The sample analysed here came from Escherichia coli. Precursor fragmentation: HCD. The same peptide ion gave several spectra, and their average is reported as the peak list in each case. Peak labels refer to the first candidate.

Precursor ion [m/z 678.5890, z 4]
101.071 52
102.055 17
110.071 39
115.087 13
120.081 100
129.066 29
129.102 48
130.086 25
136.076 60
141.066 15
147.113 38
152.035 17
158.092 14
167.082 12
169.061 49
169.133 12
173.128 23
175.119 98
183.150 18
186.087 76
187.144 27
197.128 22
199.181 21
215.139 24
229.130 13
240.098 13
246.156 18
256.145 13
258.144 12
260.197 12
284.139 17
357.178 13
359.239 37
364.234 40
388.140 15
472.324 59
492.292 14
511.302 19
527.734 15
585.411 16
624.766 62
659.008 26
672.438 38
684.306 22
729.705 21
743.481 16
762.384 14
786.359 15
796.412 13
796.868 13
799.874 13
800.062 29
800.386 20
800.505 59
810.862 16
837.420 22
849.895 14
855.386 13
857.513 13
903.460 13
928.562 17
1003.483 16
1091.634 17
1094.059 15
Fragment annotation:
m/z 175.119: y1 +R
m/z 246.156: y2 +A
m/z 359.239: y3 +L
m/z 472.324: y4 +L
m/z 585.411: y5 +I
m/z 672.438: y6 +S
m/z 743.481: y7 +A
m/z 800.505: y8 +G
m/z 928.562: y9 +Q
m/z 1091.634: y10 +Y
m/z 1094.059: y19 2+
m/z 186.087: b2 +GQ
m/z 229.130: y2-NH3
m/z 169.061: b2-NH3
m/z 158.092: a2
m/z 129.066: int(GA)
m/z 101.071: imm Q
m/z 120.081: imm F
m/z 136.076: imm Y
ID: GQQPNPDFVLNFPQYQGASILLAR and a potassium ion in place of a proton (+37.956 Da), position not fixed by the fragments, probability 99%
Protein match: 3-isopropylmalate dehydratase small subunit (leuD, P30126) | Residues: 54-77 | Taxon: Escherichia coli